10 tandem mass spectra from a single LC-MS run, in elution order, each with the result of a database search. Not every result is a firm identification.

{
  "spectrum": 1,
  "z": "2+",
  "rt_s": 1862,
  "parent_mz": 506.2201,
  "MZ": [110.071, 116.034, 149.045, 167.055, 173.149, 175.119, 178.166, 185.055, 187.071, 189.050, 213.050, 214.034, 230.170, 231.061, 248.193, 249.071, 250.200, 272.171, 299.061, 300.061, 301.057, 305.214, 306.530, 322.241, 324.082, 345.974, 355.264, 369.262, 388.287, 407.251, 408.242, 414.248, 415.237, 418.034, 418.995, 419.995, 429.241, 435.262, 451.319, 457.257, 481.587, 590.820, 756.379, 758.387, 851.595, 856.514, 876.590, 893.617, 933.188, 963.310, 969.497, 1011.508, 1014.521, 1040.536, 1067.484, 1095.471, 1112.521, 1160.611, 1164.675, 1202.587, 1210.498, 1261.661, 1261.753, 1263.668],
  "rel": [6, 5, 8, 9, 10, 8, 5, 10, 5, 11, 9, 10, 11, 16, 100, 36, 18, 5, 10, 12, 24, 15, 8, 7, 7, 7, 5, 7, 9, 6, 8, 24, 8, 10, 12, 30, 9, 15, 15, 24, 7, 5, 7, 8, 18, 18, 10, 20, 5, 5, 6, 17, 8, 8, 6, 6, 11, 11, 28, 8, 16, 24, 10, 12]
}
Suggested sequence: (ac)-SGS(ph)MAALPR
Chance of being right: 80%
Also possible: (ac)-S(ph)GSMAALPR [10%]
Too few site-determining ions to place the modification firmly.
Marked peaks under the best match: 175.119 y1, 187.071 b2, 272.171 y2

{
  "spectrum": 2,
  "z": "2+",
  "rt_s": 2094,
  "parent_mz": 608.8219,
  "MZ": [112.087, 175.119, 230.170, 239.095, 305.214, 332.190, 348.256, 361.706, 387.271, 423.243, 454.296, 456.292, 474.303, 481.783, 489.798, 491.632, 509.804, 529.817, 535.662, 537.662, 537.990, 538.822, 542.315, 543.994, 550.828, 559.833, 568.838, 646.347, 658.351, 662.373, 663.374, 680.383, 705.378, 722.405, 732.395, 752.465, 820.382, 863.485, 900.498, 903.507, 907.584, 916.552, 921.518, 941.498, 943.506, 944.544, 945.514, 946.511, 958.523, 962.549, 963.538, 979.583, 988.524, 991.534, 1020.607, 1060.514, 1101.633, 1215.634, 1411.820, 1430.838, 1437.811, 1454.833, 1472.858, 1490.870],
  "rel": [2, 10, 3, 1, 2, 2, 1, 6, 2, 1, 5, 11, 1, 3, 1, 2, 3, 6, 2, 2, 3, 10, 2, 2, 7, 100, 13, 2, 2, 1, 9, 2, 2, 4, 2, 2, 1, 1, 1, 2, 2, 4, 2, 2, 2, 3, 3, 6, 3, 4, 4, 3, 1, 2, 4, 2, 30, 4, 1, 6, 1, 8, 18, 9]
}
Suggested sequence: (tmtpro)-RSDS(ph)LVR
Chance of being right: 99%
Marked peaks: 112.087 imm R-NH3, 175.119 y1, 305.214 whole tag, 387.271 y3, 423.243 b5-H3PO4^2, 456.292 y4-H3PO4, 559.833 prec-H3PO4^2, 646.347 b3-NH3, 658.351 y6-H3PO4, 663.374 b3, 732.395 b4-H3PO4, 944.544 b6-H3PO4

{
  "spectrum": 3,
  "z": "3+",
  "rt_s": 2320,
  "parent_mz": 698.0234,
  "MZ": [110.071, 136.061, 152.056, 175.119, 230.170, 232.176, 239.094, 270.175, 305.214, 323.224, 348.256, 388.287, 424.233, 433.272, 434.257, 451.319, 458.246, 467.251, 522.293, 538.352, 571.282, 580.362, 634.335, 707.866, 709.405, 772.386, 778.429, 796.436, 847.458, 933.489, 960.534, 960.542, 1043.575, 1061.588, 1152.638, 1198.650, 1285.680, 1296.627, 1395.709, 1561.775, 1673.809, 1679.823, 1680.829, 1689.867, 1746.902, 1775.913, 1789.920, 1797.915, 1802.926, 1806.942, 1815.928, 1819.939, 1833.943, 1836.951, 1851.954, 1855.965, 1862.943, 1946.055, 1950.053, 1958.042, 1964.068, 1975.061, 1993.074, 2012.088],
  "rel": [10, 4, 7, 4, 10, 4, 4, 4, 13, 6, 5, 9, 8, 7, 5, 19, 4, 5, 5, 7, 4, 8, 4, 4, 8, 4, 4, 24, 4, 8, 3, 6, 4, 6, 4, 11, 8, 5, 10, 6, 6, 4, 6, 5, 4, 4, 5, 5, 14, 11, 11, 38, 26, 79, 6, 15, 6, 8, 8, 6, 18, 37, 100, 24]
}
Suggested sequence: (tmtpro)-ERT(ph)SSLTHSEEK(tmtpro)
Chance of being right: 35%
Also possible: (tmtpro)-ERTSS(ph)LTHSEEK(tmtpro) [30%]; (tmtpro)-ERTS(ph)SLTHSEEK(tmtpro) [30%]
Too few site-determining ions to place the modification firmly.
Marked peaks under the best match: 110.071 imm H, 305.214 whole tag, 424.233 b5-H3PO4^2, 434.257 b1, 451.319 y1, 458.246 y5-H2O^2, 467.251 y5^2, 571.282 b7-H2O^2, 580.362 y2, 707.866 b10-H3PO4^2, 709.405 y3, 772.386 b11-H3PO4^2, 778.429 y4-H2O, 796.436 y4, 847.458 b5-H3PO4, 933.489 y5, 960.542 b6-H3PO4, 1061.588 b7-H3PO4, 1198.650 b8-H3PO4, 1285.680 b9-H3PO4, 1296.627 b8

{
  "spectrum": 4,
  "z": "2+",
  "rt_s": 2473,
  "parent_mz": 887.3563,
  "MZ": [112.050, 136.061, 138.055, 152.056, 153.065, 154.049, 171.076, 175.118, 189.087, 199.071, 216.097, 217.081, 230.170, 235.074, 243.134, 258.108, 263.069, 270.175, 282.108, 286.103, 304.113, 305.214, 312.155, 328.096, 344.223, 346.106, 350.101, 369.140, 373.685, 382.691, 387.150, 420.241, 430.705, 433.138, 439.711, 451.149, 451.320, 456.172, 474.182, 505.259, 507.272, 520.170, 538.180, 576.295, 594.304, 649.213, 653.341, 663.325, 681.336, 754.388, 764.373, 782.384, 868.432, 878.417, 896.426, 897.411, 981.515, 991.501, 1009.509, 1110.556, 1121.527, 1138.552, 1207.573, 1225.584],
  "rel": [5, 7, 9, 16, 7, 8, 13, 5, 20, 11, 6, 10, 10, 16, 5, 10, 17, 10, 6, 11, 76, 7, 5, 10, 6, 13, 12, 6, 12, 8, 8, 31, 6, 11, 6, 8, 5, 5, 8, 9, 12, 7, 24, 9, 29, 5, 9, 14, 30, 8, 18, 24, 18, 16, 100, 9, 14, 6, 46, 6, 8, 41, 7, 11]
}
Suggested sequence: (tmtpro)-DSSSTNLESM(ox)DT(ph)S
Chance of being right: 80%
Also possible: (tmtpro)-DSSSTNLESM(ox)DTS(ph) [15%]
Too few site-determining ions to place the modification firmly.
Marked peaks under the best match: 189.087 y2-H3PO4, 199.071 int(ES-H2O), 216.097 int(TN), 217.081 int(ES), 235.074 int(SM(ox)), 243.134 int(LE), 263.069 int(M(ox)D), 304.113 y3-H3PO4, 305.214 whole tag, 350.101 int(SM(ox)D), 420.241 b1, 451.149 y4-H3PO4, 507.272 b2, 538.180 y5-H3PO4, 576.295 b3-H2O, 594.304 b3, 653.341 a4, 663.325 b4-H2O, 681.336 b4, 754.388 a5, 764.373 b5-H2O, 782.384 b5, 868.432 a6, 878.417 b6-H2O, 896.426 b6, 981.515 a7, 991.501 b7-H2O, 1009.509 b7, 1110.556 a8, 1121.527 b8-NH3, 1138.552 b8, 1207.573 b9-H2O, 1225.584 b9

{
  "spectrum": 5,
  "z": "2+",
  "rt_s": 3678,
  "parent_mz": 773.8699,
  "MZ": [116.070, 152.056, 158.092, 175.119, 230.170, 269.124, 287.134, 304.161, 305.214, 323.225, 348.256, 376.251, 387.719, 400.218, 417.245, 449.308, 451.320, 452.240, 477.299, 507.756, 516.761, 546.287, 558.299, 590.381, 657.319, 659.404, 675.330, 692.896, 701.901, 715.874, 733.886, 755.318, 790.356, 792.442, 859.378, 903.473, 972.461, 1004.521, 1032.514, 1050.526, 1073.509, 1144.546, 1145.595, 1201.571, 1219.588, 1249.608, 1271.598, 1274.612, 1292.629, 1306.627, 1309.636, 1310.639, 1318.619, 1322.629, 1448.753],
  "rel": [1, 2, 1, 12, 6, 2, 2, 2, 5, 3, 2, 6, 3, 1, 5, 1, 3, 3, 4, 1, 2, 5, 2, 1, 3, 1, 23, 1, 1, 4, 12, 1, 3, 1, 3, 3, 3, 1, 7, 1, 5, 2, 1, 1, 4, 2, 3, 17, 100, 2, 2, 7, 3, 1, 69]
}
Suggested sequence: (tmtpro)-ATIS(ph)DEEIER
Chance of being right: 99%
Marked peaks: 158.092 y1-NH3, 175.119 y1, 287.134 y2-NH3, 304.161 y2, 305.214 whole tag, 348.256 a1, 376.251 b1, 400.218 y3-NH3, 417.245 y3, 449.308 a2, 477.299 b2, 546.287 y4, 590.381 b3, 657.319 y5-H2O, 659.404 b4-H3PO4, 675.330 y5, 790.356 y6, 859.378 y7-H3PO4, 903.473 b6-H3PO4, 972.461 y8-H3PO4, 1032.514 b7-H3PO4, 1073.509 y9-H3PO4, 1145.595 b8-H3PO4

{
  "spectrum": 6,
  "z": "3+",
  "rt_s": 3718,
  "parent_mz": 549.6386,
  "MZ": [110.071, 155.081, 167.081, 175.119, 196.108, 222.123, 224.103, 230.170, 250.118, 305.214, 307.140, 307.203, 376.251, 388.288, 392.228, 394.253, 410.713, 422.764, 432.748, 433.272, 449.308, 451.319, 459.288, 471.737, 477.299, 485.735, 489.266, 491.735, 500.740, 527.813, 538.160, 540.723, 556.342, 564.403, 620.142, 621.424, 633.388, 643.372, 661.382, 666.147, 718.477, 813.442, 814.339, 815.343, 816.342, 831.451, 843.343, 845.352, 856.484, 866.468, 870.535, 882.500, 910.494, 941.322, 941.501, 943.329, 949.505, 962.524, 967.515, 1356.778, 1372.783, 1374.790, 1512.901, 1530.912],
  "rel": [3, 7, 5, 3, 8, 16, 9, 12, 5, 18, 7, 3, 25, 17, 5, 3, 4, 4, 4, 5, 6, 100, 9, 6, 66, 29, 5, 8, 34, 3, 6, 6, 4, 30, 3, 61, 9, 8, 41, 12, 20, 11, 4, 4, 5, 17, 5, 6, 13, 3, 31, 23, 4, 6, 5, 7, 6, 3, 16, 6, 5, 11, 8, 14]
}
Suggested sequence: (tmtpro)-ATPSTS(ph)PGLK(tmtpro)
Chance of being right: 98%
Marked peaks: 155.081 int(PG), 305.214 whole tag, 376.251 b1, 394.253 y5-H3PO4^2, 449.308 a2, 451.319 y1, 459.288 b2-H2O, 477.299 b2, 556.342 b3-H2O, 564.403 y2, 621.424 y3, 633.388 a4, 643.372 b4-H2O, 661.382 b4, 718.477 y4, 831.451 b6-H3PO4

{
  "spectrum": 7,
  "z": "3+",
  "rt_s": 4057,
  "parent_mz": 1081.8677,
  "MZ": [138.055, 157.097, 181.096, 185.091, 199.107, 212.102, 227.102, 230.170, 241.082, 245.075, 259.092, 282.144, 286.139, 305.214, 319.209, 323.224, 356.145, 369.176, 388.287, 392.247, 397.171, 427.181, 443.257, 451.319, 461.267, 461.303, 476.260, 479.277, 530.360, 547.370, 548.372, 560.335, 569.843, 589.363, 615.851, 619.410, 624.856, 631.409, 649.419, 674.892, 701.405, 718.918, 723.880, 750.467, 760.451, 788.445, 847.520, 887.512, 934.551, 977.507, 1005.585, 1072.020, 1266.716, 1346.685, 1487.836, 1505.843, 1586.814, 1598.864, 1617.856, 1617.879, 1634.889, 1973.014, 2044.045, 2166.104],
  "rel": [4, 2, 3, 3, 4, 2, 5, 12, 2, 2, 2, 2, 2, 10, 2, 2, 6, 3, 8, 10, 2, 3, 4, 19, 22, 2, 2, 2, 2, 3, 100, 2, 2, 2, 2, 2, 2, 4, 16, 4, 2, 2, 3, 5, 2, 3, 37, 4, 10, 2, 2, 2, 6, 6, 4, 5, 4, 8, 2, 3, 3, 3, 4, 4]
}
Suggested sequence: (tmtpro)-SS(ph)PK(tmtpro)EEVAS(ph)EPEEAASPTTPK(tmtpro)
Chance of being right: 40%
Also possible: (tmtpro)-SS(ph)PK(tmtpro)EEVASEPEEAAS(ph)PTTPK(tmtpro) [40%]; (tmtpro)-SSPK(tmtpro)EEVAS(ph)EPEEAAS(ph)PTTPK(tmtpro) [15%]
Too few site-determining ions to place the modification firmly.
Marked peaks under the best match: 157.097 int(SP-CO), 181.096 int(PT-H2O), 185.091 int(SP), 199.107 int(PT), 227.102 int(EP), 241.082 int(EE-H2O), 259.092 int(EE), 286.139 int(SPT), 305.214 whole tag, 356.145 int(EPE), 392.247 b1, 427.181 int(PEEA), 451.319 y1, 461.267 b2-H3PO4, 530.360 y2-H2O, 548.372 y2, 560.335 b5-H3PO4^2, 624.856 b6-H3PO4^2, 631.409 y3-H2O, 649.419 y3, 750.467 y4, 788.445 int(PK(tmtpro)EE), 847.520 y5, 887.512 int(PK(tmtpro)EEV), 934.551 y6, 1005.585 y7, 1346.685 b6

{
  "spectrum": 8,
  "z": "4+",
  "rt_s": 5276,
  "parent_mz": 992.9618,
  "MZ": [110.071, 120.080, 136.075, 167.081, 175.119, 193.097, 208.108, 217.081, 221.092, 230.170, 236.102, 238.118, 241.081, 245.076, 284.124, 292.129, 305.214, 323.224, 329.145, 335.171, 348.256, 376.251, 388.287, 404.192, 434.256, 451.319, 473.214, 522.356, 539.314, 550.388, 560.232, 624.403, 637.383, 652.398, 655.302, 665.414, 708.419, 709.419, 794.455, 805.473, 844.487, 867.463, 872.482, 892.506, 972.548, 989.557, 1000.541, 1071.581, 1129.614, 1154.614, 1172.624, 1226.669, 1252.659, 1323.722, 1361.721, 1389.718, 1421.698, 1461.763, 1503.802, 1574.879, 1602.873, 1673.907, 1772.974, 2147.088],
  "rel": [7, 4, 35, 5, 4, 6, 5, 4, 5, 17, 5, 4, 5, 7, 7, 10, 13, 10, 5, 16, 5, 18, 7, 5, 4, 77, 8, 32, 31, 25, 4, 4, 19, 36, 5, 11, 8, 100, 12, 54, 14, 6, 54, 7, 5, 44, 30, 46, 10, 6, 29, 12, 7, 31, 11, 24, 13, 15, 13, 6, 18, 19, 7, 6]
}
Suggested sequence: (tmtpro)-AYLGYQATPSGSSGSLSTSSSSS(ph)PPGT(ph)PSPADAK(tmtpro)
Chance of being right: 20%
Also possible: (tmtpro)-AYLGYQATPSGS(ph)SGSLSTSSSSSPPGT(ph)PSPADAK(tmtpro) [10%]; (tmtpro)-AYLGYQATPS(ph)GSSGSLSTSSSSSPPGT(ph)PSPADAK(tmtpro) [10%]; (tmtpro)-AYLGYQATPSGSS(ph)GSLSTSSSSSPPGT(ph)PSPADAK(tmtpro) [10%]; none of these [50%]
Too few site-determining ions to place the modification firmly.
Marked peaks under the best match: 136.075 imm Y, 193.097 int(GY-CO), 221.092 int(GY), 284.124 int(PAD), 292.129 int(YQ), 305.214 whole tag, 329.145 int(PSGS), 348.256 a1, 376.251 b1, 451.319 y1, 522.356 y2, 539.314 b2, 624.403 a3, 637.383 y3, 652.398 b3, 708.419 y4, 709.419 b4, 805.473 y5, 844.487 a5, 872.482 b5, 892.506 y6, 972.548 a6, 989.557 y7, 1000.541 b6, 1071.581 b7, 1129.614 y9-H3PO4, 1154.614 b8-H2O, 1172.624 b8, 1226.669 y10-H3PO4, 1252.659 b9-NH3, 1323.722 y11-H3PO4, 1421.698 y11

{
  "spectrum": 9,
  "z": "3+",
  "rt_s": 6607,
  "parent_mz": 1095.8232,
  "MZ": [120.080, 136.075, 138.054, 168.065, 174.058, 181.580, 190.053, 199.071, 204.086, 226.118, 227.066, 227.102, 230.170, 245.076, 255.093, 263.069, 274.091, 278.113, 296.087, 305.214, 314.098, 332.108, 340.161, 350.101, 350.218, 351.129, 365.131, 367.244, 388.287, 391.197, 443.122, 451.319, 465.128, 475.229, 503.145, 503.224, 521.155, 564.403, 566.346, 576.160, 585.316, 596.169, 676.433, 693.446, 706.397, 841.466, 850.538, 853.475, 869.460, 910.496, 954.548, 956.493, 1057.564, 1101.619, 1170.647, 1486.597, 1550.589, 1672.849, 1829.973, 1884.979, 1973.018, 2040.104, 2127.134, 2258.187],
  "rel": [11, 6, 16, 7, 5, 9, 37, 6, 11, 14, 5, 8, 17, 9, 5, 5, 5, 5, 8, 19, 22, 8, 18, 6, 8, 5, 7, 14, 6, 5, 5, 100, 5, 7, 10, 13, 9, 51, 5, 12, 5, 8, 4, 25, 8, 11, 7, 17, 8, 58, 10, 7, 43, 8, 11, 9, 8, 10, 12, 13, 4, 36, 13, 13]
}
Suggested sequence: (ac)-M(ox)EDSMDMDM(ox)SPLRPQNYLFGC(cam)ELK(tmtpro)
Chance of being right: 35%
Also possible: (ac)-M(ox)EDSMDM(ox)DMSPLRPQNYLFGC(cam)ELK(tmtpro) [30%]; (ac)-M(ox)EDSM(ox)DMDMSPLRPQNYLFGC(cam)ELK(tmtpro) [25%]
Too few site-determining ions to place the modification firmly.
Marked peaks under the best match: 120.080 imm F, 136.075 imm Y, 190.053 b1, 226.118 int(PQ), 227.066 int(ED-H2O), 245.076 int(ED), 263.069 int(DM(ox)), 278.113 int(NY), 305.214 whole tag, 314.098 int(EDS-H2O), 332.108 int(EDS), 340.161 int(PQN), 350.101 int(DM(ox)S), 367.244 int(PLR), 391.197 int(NYL), 451.319 y1, 503.145 b4-H2O, 503.224 int(PQNY), 521.155 b4, 564.403 y2, 693.446 y3, 706.397 int(PLRPQN), 853.475 y4, 910.496 y5, 1057.564 y6, 1170.647 y7

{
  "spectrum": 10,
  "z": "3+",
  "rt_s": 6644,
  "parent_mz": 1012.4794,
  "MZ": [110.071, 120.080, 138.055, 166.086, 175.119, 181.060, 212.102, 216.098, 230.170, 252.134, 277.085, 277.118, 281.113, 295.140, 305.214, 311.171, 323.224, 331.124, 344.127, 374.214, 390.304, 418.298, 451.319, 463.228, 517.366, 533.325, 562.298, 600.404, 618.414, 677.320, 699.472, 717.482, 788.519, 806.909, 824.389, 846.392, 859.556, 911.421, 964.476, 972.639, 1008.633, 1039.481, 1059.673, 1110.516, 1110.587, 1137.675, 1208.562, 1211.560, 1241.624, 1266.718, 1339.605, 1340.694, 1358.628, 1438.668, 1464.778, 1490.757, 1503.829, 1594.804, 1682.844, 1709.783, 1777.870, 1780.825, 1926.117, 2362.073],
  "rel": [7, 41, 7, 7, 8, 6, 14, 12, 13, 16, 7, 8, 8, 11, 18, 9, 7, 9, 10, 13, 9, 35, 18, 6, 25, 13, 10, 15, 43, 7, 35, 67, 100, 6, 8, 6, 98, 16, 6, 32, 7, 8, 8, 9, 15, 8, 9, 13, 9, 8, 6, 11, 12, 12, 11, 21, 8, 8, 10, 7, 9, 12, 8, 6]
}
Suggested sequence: (tmtpro)-IVTVAAISQDSNPAT(ph)PNVSTNM(ox)EEF
Chance of being right: 55%
Also possible: (tmtpro)-IVTVAAISQDSNPATPNVS(ph)TNM(ox)EEF [20%]; (tmtpro)-IVTVAAISQDSNPATPNVST(ph)NM(ox)EEF [10%]
Too few site-determining ions to place the modification firmly.
Marked peaks under the best match: 120.080 imm F, 166.086 y1, 212.102 int(NP), 216.098 int(SQ), 277.085 int(M(ox)E), 277.118 y2-H2O, 305.214 whole tag, 311.171 int(PNV), 331.124 int(SQD), 390.304 a1, 418.298 b1, 517.366 b2, 600.404 b3-H2O, 618.414 b3, 699.472 b4-H2O, 717.482 b4, 788.519 b5, 859.556 b6, 972.639 b7, 1059.673 b8, 1503.829 b12

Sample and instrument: Taxonomy: Mus musculus. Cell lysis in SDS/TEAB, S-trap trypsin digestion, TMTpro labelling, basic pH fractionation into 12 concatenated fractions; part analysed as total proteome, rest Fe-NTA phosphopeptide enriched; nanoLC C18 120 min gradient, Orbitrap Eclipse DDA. Conditions of this sample: material: chondrocytes; extract: phosphopeptide enriched (Fe-NTA); fraction: 12. The enzyme used for digestion was trypsin.